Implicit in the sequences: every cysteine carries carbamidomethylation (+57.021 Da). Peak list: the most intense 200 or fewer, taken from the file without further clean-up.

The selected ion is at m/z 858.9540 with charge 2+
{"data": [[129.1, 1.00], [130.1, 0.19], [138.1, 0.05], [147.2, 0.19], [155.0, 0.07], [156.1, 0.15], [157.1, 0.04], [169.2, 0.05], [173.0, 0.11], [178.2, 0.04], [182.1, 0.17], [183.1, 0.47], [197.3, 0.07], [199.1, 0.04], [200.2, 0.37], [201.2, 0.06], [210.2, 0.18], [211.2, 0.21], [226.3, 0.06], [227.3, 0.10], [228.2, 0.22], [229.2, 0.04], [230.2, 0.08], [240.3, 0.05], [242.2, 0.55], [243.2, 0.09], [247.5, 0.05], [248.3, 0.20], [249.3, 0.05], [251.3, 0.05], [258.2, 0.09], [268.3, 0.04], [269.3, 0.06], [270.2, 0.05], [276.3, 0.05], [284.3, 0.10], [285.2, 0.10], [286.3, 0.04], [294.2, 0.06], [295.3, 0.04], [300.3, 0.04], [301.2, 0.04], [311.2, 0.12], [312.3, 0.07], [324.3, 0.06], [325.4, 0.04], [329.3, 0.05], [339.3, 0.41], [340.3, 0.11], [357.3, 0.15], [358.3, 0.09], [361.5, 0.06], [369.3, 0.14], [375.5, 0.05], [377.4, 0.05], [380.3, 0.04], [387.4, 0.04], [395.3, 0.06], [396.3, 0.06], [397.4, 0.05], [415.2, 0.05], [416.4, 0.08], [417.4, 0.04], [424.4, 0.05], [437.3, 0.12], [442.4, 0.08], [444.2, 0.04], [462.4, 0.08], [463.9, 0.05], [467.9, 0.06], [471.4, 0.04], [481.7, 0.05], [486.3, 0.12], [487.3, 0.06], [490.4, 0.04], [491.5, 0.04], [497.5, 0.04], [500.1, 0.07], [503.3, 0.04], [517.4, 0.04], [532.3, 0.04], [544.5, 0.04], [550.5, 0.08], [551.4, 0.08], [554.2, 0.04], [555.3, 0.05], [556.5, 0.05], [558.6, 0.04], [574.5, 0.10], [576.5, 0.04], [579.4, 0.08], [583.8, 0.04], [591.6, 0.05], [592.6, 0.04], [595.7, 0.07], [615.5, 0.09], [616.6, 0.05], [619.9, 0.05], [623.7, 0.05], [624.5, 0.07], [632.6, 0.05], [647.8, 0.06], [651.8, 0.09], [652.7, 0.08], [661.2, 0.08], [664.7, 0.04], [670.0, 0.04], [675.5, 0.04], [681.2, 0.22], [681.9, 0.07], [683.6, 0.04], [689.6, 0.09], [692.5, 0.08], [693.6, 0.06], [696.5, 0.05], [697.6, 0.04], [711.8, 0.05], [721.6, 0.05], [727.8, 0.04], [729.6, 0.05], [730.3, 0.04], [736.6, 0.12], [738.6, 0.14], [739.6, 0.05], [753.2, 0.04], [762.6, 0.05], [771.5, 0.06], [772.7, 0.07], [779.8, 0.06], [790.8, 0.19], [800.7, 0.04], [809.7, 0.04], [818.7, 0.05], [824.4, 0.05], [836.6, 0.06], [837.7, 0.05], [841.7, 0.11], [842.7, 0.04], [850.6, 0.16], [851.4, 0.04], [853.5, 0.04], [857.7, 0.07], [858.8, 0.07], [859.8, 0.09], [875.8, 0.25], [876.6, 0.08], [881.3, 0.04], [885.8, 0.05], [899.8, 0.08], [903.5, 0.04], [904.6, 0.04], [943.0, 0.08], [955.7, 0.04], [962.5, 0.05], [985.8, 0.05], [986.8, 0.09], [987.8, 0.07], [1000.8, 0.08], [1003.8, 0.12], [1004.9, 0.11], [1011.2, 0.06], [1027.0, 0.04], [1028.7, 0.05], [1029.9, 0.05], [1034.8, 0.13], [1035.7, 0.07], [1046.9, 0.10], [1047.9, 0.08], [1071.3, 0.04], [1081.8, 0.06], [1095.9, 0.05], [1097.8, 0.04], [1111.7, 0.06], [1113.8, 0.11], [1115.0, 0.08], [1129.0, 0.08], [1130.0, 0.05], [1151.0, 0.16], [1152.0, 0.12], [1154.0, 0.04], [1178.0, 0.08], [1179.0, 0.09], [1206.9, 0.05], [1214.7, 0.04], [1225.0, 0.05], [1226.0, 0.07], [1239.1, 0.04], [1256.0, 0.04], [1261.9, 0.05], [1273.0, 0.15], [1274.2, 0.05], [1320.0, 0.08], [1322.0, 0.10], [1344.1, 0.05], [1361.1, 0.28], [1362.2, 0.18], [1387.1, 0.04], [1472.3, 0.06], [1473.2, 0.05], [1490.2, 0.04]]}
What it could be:
1) QVEPLFQHFETLTK: 0.99
Modifications: none; Precursor error: +3.0 ppm; Bond coverage: 10 of 13; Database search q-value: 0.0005; Stretches of unproven order: Q1-V2, P4-F6
Fragment annotation: y1-H2O (129.1) | y1 (147.2) | a2 (200.2) | b2-H2O (210.2) | b2-NH3 (211.2) | b2 (228.2) | y2-H2O (230.2) | y2 (248.3) | a3 (329.3) | b3-H2O (339.3) | b3 (357.3) | y3 (361.5) | b4-NH3 (437.3) | y4 (462.4) | b5-NH3 (550.5) | y5-NH3 (574.5) | y5 (591.6) | y11 2+ (681.2) | b6-H2O (696.5) | y6 (738.6) | y6 13C (739.6) | y7 (875.8) | y7 13C (876.6) | y8 (1003.8) | y11 (1361.1) | y11 13C (1362.2)

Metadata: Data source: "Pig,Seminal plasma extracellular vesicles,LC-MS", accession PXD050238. The origin of the sample is Sus scrofa domesticus. Experimental condition: strain: Yorkshire; material: seminal plasma extracellular vesicles; extract: ultracentrifugation-isolated vesicles, urea lysis, FASP trypsin digest. The protein sample was treated with trypsin for digestion. Spectra were recorded on Orbitrap Fusion using HCD fragmentation. Low-resolution MS/MS; allow 0.5 m/z on fragment masses.